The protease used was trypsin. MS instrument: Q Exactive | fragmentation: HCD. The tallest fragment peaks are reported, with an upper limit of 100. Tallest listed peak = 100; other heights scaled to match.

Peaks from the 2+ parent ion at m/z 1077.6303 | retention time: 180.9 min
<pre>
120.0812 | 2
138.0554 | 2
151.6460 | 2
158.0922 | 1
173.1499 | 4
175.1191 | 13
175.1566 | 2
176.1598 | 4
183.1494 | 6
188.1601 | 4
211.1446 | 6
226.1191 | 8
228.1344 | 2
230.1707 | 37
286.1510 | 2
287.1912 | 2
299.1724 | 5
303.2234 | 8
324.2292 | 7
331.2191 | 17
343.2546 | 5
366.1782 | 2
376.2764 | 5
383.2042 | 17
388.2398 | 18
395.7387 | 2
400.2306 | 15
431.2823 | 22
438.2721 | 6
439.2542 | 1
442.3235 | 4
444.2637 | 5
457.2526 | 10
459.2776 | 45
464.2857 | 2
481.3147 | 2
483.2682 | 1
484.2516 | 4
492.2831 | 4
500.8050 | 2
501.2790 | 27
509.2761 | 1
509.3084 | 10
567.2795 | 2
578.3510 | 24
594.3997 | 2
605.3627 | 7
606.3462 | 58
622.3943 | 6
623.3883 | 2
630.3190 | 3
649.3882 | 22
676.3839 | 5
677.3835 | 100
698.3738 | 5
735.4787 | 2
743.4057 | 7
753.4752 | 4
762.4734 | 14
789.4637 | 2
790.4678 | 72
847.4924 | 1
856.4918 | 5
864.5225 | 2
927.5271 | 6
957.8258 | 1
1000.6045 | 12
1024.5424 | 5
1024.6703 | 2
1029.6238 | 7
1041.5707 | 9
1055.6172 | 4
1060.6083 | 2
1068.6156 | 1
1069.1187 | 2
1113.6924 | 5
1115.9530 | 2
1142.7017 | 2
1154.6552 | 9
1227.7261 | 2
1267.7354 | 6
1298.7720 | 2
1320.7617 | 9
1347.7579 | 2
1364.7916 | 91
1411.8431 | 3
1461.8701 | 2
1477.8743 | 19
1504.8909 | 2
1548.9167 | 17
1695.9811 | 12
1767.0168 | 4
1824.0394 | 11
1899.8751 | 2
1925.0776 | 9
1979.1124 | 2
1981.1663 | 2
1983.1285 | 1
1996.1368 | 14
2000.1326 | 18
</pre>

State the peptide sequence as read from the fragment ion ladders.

The neutral mass calculated from the precursor m/z 1077.6303 and charge 2+ is 2153.246 Da.

Series: y; read from: C-terminus; start: water plus a proton (19.018):
y1 175.1191: +156.1013 = R
y3 400.2306: +225.1115 = possibly P + Q (order not shown)
y4 501.2790: +101.0484 = T
y5 630.3190: +129.0400 = E
y6 743.4057: +113.0867 = L/I
y7 856.4918: +113.0861 = L/I
y8 927.5271: +71.0353 = A
y9 1041.5707: +114.0436 = N
y10 1154.6552: +113.0845 = L/I
y11 1267.7354: +113.0802 = L/I
y12 1364.7916: +97.0562 = P
y13 1477.8743: +113.0827 = L/I
y14 1548.9167: +71.0424 = A
y15 1695.9811: +147.0644 = F
y16 1767.0168: +71.0357 = A
y17 1824.0394: +57.0226 = G
Gap between the last y ion and the whole peptide (MH+): 330.21 = T with the terminal +229.16

For the b series, read from the N-terminus and start from a proton (1.007):
b1 331.2191: +330.2118 = T with the terminal +229.16
b2 388.2398: +57.0207 = G
b3 459.2776: +71.0378 = A
b4 606.3462: +147.0686 = F
b5 677.3835: +71.0373 = A
b6 790.4678: +113.0843 = L/I
b8 1000.6045: +210.1367 = possibly L/I + P (order not shown)
b9 1113.6924: +113.0879 = L/I
b10 1227.7261: +114.0337 = N
b11 1298.7720: +71.0459 = A
b12 1411.8431: +113.0711 = L/I

Result: [TMT6plex]-TGAFALPLLNALLET[225.1115]R, incomplete where a mass is shown. I and L are not distinguished.

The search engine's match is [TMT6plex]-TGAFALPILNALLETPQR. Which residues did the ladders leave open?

PQ accounts for the 225.1115 gap (calc. 225.111).
Calculated mass 2153.241 Da; observed 2153.246 Da.

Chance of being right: 0.99
Peaks accounted for: 175.1191 y1+ | 400.2306 y3+ | 501.2790 y4+ | 630.3190 y5+ | 743.4057 y6+ | 856.4918 y7+ | 927.5271 y8+ | 1041.5707 y9+ | 1154.6552 y10+ | 1267.7354 y11+ | 1364.7916 y12+ | 1477.8743 y13+ | 1548.9167 y14+ | 1695.9811 y15+ | 1767.0168 y16+ | 1824.0394 y17+ | 331.2191 b1+ | 388.2398 b2+ | 459.2776 b3+ | 606.3462 b4+ | 677.3835 b5+ | 790.4678 b6+ | 1000.6045 b8+ | 1113.6924 b9+ | 1227.7261 b10+ | 1298.7720 b11+ | 1411.8431 b12+ | 158.0922 y1-NH3+ | 286.1510 y2-NH3+ | 383.2042 y3-NH3+ | 483.2682 y4-H2O+ | 484.2516 y4-NH3+ | 1024.5424 y9-NH3+ | 1347.7579 y12-NH3+ | 303.2234 a1+ | 431.2823 a3+ | 578.3510 a4+ | 649.3882 a5+ | 762.4734 a6+ | 1068.6156 prec-H2O++ | 1069.1187 prec-NH3++ | 183.1494 internal LP-CO | 211.1446 internal LP | 226.1191 internal PQ | 228.1344 internal LN | 299.1724 internal LNA | 324.2292 internal LPI | 438.2721 internal PILN | 509.3084 internal PILNA | 622.3943 internal PILNAL | 120.0812 immonium F | 230.1707 tag ion